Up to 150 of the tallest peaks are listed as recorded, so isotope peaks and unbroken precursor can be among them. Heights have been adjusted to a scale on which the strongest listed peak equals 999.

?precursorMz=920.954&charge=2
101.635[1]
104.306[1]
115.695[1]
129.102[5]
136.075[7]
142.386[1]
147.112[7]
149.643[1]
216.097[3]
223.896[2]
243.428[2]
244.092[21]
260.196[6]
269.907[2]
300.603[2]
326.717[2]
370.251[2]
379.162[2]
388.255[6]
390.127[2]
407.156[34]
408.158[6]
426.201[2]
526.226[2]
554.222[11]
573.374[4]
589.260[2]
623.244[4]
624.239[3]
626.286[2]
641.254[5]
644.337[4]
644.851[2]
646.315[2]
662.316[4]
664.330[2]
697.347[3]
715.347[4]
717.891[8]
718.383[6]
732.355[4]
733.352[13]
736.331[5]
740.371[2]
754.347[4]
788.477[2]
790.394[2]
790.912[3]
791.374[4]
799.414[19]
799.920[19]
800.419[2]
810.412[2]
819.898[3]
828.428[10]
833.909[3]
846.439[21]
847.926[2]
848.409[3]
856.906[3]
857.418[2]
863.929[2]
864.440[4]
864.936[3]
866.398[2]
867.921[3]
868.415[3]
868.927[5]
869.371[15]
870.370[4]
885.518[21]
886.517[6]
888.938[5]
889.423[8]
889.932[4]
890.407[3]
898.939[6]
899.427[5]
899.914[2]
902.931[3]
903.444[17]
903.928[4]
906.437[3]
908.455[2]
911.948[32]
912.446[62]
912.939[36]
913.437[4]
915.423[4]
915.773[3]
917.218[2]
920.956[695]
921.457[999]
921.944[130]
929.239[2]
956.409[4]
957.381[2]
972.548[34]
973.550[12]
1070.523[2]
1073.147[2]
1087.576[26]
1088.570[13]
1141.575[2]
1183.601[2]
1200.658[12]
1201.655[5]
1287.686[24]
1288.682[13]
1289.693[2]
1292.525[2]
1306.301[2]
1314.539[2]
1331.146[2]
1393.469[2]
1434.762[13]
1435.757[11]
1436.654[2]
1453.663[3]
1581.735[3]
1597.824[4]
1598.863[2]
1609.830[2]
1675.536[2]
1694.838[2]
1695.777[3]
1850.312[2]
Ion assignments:
147.112,y1
260.196,y2
388.255,y3
573.374,y5
788.477,y7
885.518,y8
972.548,y9
1087.576,y10
1200.658,y11
1287.686,y12
644.337,y12²⁺
1434.762,y13
717.891,y13²⁺
1597.824,y14
799.414,y14²⁺
863.929,y15²⁺
244.092,b2
407.156,b3
554.222,b4
641.254,b5
754.347,b6
869.371,b7
956.409,b8
1453.663,b13
1581.735,b14
791.374,b14²⁺
129.102,y1-H2O
790.912,y14-NH3²⁺
390.127,b3-NH3
623.244,b5-H2O
624.239,b5-NH3
736.331,b6-H2O
1436.654,b13-NH3
216.097,a2
379.162,a3
526.226,a4
911.948,p-H2O²⁺
912.446,p-NH3²⁺
920.956,p²⁺
136.075,immonium Y
408.158,b3 M+1
799.920,y14²⁺ M+1
800.419,y14²⁺ M+2
870.370,b7 M+1
886.517,y8 M+1
921.457,p²⁺ M+1
973.550,y9 M+1
1088.570,y10 M+1
1201.655,y11 M+1
1288.682,y12 M+1
1289.693,y12 M+2
1435.757,y13 M+1
Sequence: NEYFSLDSPTNGKQIK
Estimated probability: 99%
PTMs: none | Calculated monoisotopic mass: 1839.9003 Da | Cleavages seen: 13 of 15 | Order not fixed by the main ion series: T10-N11, G12-K13

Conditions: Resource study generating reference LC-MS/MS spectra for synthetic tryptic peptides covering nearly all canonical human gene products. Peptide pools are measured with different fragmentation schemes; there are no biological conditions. The sample: run type: standard. Fragmented by HCD. No biological sample was used; the peptides were synthesised.